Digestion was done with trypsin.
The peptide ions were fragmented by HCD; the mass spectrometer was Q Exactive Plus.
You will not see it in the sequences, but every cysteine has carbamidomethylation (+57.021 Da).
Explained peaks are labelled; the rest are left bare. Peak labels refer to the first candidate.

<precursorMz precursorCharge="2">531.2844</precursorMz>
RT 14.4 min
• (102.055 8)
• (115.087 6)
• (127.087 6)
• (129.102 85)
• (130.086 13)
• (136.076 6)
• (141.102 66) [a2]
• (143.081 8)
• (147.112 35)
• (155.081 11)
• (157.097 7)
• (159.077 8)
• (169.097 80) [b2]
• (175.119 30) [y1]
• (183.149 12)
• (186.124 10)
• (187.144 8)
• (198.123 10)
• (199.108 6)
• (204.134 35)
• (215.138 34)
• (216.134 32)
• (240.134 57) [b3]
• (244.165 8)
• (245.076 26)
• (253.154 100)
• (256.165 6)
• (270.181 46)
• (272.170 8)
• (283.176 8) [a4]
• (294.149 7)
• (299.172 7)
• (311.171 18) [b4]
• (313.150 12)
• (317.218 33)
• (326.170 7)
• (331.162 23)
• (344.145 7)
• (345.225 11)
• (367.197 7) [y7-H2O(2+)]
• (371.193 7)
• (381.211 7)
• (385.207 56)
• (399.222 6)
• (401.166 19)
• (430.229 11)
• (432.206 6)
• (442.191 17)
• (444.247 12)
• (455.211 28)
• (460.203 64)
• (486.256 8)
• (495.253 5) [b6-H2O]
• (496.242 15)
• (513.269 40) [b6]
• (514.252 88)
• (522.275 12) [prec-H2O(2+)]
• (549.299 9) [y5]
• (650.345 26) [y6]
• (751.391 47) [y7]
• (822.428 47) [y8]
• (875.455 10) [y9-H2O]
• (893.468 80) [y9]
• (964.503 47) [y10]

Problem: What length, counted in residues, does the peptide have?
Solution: The peptide is 11 residues long.

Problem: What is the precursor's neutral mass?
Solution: Neutral mass: 1060.554 Da; formula: (m/z − 1.00728) × 2.

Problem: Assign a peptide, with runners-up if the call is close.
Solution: PAAATTTSSVR
P(correct): 0.99
Alternatives: nothing close

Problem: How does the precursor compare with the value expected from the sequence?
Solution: Using the theoretical m/z of 531.2829, one obtains an error of +2.8 ppm.

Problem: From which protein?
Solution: DUF7963 domain-containing protein (Mp_1g11890, A0AAF6AP62), residues 117 to 127.

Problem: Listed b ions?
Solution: b2, b3, b4 and b6.